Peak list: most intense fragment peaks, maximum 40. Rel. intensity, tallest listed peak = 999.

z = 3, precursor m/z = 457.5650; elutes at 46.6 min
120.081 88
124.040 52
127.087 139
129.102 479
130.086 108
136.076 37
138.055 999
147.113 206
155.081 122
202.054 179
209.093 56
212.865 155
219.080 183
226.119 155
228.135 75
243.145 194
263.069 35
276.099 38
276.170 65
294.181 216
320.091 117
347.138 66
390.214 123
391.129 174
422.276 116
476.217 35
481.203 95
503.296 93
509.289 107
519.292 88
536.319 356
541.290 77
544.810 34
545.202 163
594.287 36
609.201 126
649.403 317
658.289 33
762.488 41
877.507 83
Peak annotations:
* 147.113 = y1 +K
* 294.181 = y2 +F
* 422.276 = y3 +K
* 536.319 = y4 +N
* 649.403 = y5 +I
* 762.488 = y6 +L
* 877.507 = y7 +D
* 541.290 = y9^2+ +GM[+15.9949]
* 219.080 = b2 +AM[+15.9949]
* 347.138 = b4 +AG
* 609.201 = b6 +M[+15.9949]D
* 129.102 = y1-H2O
* 130.086 = y1-NH3
* 276.170 = y2-H2O
* 519.292 = y4-NH3
* 509.289 = y9-CH4SO^2+
* 155.081 = b2-CH4SO
* 226.119 = b3-CH4SO
* 545.202 = b6-CH4SO
* 658.289 = b7-CH4SO
* 276.099 = internal M[+15.9949]AG
* 320.091 = internal GM[+15.9949]D
* 390.214 = internal NKF
* 391.129 = internal AGM[+15.9949]D
* 503.296 = internal INKF
* 120.081 = imm. F
Best hit: AM[+15.9949]AGM[+15.9949]DLINKFK (99%)
Formula: C59H99N15O18S2 | Calculated mass: 1369.6734 Da | Mass error: -0.2 ppm | From protein: Vitellogenin domain-containing protein (DPMN_192633, A0A9D4BFA6) | Species: Dreissena polymorpha | Order taken from the database: A1-M2

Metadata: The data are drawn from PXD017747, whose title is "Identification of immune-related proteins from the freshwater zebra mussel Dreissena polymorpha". The origin of the sample is Dreissena polymorpha. Cleavage enzyme: trypsin. Spectrometer: Q Exactive HF.